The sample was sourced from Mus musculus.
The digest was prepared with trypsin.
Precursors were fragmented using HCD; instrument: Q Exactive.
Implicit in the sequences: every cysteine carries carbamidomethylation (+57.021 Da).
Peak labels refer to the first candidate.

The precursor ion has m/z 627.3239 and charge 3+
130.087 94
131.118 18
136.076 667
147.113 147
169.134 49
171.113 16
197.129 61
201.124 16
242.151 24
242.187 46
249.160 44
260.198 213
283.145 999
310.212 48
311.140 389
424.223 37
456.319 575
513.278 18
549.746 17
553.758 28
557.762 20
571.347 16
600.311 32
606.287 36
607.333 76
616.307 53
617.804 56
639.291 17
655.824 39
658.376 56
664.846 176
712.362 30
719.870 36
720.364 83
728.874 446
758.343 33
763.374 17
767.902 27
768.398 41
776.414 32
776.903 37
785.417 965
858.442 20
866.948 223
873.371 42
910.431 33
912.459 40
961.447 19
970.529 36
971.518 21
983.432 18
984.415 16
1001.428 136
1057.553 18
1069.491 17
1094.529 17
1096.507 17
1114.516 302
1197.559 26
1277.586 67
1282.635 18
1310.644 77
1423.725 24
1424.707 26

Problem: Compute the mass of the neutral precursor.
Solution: M = (m/z − 1.00728) × 3 = 1878.950 Da.

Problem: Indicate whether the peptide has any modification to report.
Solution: No, none.

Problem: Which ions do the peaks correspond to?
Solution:
147.11,y1 +K
260.20,y2 +L
456.32,y4 +PV
571.35,y5 +D
658.38,y6 +S
970.53,y9 +PSQ
1057.55,y10 +S
607.33,y11^2 +R
664.85,y12^2 +D
728.87,y13^2 +Q
785.42,y14^2 +L
866.95,y15^2 +Y
311.14,b2 +FY
424.22,b3 +L
1094.53,b9
130.09,y1-NH3
242.19,y2-H2O
719.87,y13-H2O^2
720.36,y13-NH3^2
776.41,y14-H2O^2
776.90,y14-NH3^2
858.44,y15-NH3^2
283.15,a2
169.13,internal PV-CO
197.13,internal PV
242.15,internal LQ
310.21,internal PVL
513.28,internal LQDR
136.08,imm. Y

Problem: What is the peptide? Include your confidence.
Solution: FYLQDRSPSQSDPVLK (99%)

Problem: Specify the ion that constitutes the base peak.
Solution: The identity of the m/z 283.145 peak is a2: the first 2 residues (FY), charge 1+, minus CO.

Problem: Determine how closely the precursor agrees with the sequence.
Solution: m/z (calc) = 627.3231; error = +1.2 ppm.

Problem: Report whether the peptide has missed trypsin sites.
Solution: Count: 1. Location: after R6.

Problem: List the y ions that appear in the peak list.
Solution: y1, y2, y4, y5, y6, y9, y10, y11, y12, y13, y14 and y15.